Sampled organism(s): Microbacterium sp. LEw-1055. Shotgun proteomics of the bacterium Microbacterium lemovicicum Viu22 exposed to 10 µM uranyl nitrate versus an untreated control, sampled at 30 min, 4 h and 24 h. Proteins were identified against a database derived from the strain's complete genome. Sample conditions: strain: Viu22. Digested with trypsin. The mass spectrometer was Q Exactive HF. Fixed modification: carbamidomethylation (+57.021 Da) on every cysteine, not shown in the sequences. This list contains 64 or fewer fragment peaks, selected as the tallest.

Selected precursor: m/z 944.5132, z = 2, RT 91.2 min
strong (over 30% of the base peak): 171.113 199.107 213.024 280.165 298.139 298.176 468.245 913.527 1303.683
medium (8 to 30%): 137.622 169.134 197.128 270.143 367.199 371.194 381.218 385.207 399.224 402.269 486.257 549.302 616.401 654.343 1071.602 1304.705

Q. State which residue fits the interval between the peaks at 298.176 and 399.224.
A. A residue mass of 101.048, that of threonine (T), matches the observed gap of 101.048.

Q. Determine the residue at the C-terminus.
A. Lysine, symbol K.

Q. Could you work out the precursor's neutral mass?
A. Using (m/z − 1.00728) × 2, the mass is 1887.012 Da.

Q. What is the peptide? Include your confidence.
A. TPVTSVTMSAPAETIAALK
Probability: 99%

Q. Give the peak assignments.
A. [(169.13, "internal-PV-CO"), (171.11, "a2"), (197.13, "internal-PV"), (199.11, "b2"), (280.17, "b3-H2O"), (298.14, "internal-PAE"), (298.18, "b3"), (381.22, "b4-H2O"), (385.21, "internal-PVTS"), (399.22, "b4"), (402.27, "y4"), (468.25, "b5-H2O"), (486.26, "b5"), (616.40, "y6"), (913.53, "y9"), (1071.60, "y11"), (1303.68, "y13")]

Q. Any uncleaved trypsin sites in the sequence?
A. No.

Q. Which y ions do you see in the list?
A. y4, y6, y9, y11 and y13.